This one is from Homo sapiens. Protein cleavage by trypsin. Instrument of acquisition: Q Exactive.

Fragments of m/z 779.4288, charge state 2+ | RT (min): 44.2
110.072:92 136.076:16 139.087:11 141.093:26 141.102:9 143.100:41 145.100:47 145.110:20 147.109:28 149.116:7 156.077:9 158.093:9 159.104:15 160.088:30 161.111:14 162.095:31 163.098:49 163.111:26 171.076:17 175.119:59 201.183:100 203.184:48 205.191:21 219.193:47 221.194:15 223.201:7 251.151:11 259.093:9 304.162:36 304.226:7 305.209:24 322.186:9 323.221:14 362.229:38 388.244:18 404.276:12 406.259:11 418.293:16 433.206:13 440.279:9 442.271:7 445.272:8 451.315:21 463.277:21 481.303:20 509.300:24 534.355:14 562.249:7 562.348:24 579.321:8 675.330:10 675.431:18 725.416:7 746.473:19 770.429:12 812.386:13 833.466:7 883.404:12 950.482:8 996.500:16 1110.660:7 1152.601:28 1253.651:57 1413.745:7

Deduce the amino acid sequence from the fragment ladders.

The precursor is at m/z 779.4288, its charge is 2+, and its neutral mass is 1556.843 Da.

y fragments, read from the C-terminus, starting with one water and one proton (19.018):
y1 175.119: +156.101 = R
y2 304.162: +129.043 = E
y3 433.206: +129.044 = E
y4 562.249: +129.043 = E
y5 675.330: +113.081 = L/I
y6 812.386: +137.056 = H
y8 996.500: +184.114 = a gap that could be A + L/I
y? 1152.601: +156.101 = a gap that could be R, or G + V
Delta mass, final y ion to intact peptide (MH+): 405.25 = T with the terminal +304.21

b series, reading in from the N-terminus, initial value a proton (1.007):
b1 406.259: +405.252 = T with the terminal +304.21
b2 463.277: +57.018 = G
b3 562.348: +99.071 = V
b4 675.431: +113.083 = L/I
b5 746.473: +71.042 = A

Match: [+304.2054]-TGVLAHLEEER, calculated mass 1556.847 Da. The ladders do not distinguish L from I.

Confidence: 0.99
Peak assignments: 110.072: immonium H, 158.093: y1-NH3+, 175.119: y1+, 304.162: y2+, 322.186: internal-LAH, 406.259: b1+, 433.206: y3+, 442.271: b6++, 445.272: b2-H2O+, 463.277: b2+, 534.355: a3+, 562.249: y4+, 562.348: b3+, 675.330: y5+, 675.431: b4+, 746.473: b5+, 770.429: prec-H2O++, 812.386: y6+, 996.500: y8+, 1152.601: y10+